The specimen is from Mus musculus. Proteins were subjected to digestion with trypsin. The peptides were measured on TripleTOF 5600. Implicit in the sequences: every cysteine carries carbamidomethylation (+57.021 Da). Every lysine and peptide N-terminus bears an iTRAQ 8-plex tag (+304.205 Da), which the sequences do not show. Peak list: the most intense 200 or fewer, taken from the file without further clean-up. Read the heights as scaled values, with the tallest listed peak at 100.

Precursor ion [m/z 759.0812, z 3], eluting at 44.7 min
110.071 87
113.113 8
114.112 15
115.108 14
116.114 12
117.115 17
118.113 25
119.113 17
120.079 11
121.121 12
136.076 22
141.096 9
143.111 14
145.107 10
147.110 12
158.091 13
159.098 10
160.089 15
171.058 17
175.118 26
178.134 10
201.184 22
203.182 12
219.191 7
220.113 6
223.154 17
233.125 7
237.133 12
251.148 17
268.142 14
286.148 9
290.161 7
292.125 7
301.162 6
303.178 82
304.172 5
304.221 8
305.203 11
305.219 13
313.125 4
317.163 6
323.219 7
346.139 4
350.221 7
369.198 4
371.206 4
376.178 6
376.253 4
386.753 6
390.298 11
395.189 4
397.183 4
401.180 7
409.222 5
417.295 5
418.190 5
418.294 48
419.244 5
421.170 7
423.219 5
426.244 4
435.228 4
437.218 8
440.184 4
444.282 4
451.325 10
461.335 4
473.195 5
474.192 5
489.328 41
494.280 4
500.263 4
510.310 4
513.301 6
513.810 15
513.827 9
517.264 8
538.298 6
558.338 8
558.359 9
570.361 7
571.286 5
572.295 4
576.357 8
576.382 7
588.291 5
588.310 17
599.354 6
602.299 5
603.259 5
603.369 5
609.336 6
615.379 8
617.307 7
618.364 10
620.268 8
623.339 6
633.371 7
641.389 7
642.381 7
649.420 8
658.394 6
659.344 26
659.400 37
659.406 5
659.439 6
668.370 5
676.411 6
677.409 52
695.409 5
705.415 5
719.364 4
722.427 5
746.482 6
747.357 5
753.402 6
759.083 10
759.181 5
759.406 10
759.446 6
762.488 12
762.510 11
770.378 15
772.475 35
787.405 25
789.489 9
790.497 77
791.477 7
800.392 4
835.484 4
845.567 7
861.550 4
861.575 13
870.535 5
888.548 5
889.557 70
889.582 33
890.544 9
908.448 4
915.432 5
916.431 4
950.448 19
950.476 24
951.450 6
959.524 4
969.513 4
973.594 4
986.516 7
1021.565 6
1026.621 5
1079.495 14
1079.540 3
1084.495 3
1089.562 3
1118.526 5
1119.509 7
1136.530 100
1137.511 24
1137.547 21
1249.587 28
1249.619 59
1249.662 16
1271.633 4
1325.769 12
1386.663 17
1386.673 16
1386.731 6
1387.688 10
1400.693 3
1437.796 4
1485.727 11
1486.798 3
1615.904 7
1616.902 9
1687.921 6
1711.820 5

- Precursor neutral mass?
  2274.222 Da, the result of (m/z minus 1.00728) times 3.

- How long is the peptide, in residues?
  19 residues long.

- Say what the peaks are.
  110.071  H immonium
113.113  reporter ion
114.112  reporter ion
115.108  reporter ion
116.114  reporter ion
117.115  reporter ion
118.113  reporter ion
119.113  reporter ion
121.121  reporter ion
136.076  Y immonium
158.091  y1-NH3
175.118  y1
223.154  int. HL-CO
237.133  int. VH
251.148  int. HL
286.148  y3-NH3
303.178  y3
390.298  a1
401.180  y4-NH3
418.294  b1
421.170  int. EYQ
461.335  a2
489.328  b2
513.810  b7++
517.264  y5
558.359  b3-H2O
570.361  b8++
571.286  y6-NH3
576.357  b3
588.310  y6
649.420  a4
659.344  y7
659.400  b4-H2O
677.409  b4
753.402  prec-NH3+++
759.083  prec+++
770.378  y8-NH3
772.475  b5-H2O
787.405  y8
790.497  b5
889.557  b6
950.476  y9
1026.621  b7
1079.495  y10
1118.526  y11-H2O
1119.509  y11-NH3
1136.530  y11
1249.619  y12
1325.769  b10
1386.673  y13
1387.688  y13 isotope
1485.727  y14
1616.902  b12
1687.921  b13

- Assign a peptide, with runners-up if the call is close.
    LASTLVHLGEYQAAVDGAR (0.99)

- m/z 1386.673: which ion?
  m/z 1386.673 = y13; the last 13 residues (HLGEYQAAVDGAR), charge 1+.

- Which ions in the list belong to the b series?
  b1, b2, b3, b4, b5, b6, b7, b8, b10, b12 and b13.

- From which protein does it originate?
  Clathrin heavy chain 1 (Cltc, Q68FD5), residues 1227 to 1245 (shared; other genes: 1).